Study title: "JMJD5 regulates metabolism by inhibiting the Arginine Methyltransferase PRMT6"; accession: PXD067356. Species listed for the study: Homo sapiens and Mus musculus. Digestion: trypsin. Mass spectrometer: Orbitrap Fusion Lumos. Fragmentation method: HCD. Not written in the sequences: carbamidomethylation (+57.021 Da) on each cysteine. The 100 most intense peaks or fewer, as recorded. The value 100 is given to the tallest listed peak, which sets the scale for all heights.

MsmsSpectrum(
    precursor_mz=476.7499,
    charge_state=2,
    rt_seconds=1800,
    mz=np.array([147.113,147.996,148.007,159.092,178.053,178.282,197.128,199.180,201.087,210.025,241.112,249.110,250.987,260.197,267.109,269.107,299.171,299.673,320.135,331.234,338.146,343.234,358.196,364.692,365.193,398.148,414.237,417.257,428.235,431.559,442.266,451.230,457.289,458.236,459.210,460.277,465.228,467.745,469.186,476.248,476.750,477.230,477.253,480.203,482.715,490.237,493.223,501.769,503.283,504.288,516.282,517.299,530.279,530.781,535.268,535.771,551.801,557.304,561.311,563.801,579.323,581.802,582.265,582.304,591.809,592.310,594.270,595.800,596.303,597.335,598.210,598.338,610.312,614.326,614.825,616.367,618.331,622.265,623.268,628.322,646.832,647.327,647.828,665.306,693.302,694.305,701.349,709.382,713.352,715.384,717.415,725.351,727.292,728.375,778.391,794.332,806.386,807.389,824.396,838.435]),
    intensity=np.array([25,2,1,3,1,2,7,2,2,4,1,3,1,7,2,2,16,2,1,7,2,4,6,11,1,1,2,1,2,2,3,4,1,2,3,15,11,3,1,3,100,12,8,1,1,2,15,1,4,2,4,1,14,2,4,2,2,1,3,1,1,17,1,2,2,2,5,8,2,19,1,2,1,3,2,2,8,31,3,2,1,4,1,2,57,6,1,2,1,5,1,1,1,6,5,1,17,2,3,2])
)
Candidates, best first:
* [-17.0265]-QLMHEALK (confidence 99%)
Elemental formula: C42H69N11O12S | Error: +0.5 ppm | Share of listed intensity explained: 69% | Bonds covered: 6 of 7 | Observed mass: 951.485 Da
Fragment assignments:
  476.750 p^2
  693.302 b6
  622.265 b5
  147.113 y1
  597.335 y5
  806.386 b7
  299.171 y5^2
  460.277 y4
  493.223 b4
  364.692 y6^2
  465.228 a4
  477.253 p^2 13C
  331.234 y3
  260.197 y2
  197.128 a2
  728.375 y6
  694.305 b6 13C
  778.391 a7
  594.270 a5
  451.230 internal-HEAL
  623.268 b5 13C
  442.266 y4-18
  467.745 p-18^2
  338.146 b6-18^2
  665.306 a6
  267.109 internal-HE
  598.338 y5 13C
  269.107 internal-MH
  299.673 y5^2 13C
  807.389 b7 13C
  201.087 internal-EA
  469.186 internal-MHEA
  241.112 internal-MH-28
  365.193 y6^2 13C
  398.148 internal-MHE
  579.323 y5-18